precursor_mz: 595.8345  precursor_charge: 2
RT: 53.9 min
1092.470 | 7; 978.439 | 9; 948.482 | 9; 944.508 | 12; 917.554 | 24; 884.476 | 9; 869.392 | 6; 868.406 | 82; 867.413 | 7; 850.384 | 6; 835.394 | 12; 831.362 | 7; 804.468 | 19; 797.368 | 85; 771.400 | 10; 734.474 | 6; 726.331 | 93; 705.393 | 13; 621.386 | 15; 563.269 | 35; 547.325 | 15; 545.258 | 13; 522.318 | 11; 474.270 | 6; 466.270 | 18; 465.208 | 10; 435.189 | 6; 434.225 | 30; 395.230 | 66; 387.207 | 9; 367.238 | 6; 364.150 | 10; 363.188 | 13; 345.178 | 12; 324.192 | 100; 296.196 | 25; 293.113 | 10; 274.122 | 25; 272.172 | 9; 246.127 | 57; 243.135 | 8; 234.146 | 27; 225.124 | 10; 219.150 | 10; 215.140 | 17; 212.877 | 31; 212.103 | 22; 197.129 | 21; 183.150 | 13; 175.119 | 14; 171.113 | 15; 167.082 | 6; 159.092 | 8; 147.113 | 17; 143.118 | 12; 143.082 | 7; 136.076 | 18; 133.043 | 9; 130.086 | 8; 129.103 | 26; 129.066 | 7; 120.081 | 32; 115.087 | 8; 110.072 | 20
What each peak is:
147.113 y1 +K
547.325 y5
705.393 y7 +AS
804.468 y8 +V
917.554 y9 +L
274.122 b2 +C[Carbamidomethyl]I
387.207 b3 +L
129.103 y1-H2O
130.086 y1-NH3
133.043 a1
246.127 a2
120.081 F immonium
Leading candidate: C[Carbamidomethyl]ILVASPGFVK - 0.99
Formula: C55H91N13O14S | Monoisotopic mass: 1189.6529 Da | Precursor error: +1.3 ppm | Bond coverage: 5 of 10 | Source protein: Protein pelota homolog (pelo, Q7ZWC4) | Residues: 204-214 | Species: Danio rerio | Neutral mass: 1189.654 Da

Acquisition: Sample source (organism): Danio rerio. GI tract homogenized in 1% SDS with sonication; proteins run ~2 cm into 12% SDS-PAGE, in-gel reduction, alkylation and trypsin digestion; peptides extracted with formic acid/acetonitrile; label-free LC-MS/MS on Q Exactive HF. Sample conditions: material: gastrointestinal tract. The digest was prepared with trypsin. Precursors were fragmented using HCD; instrument: Q Exactive HF.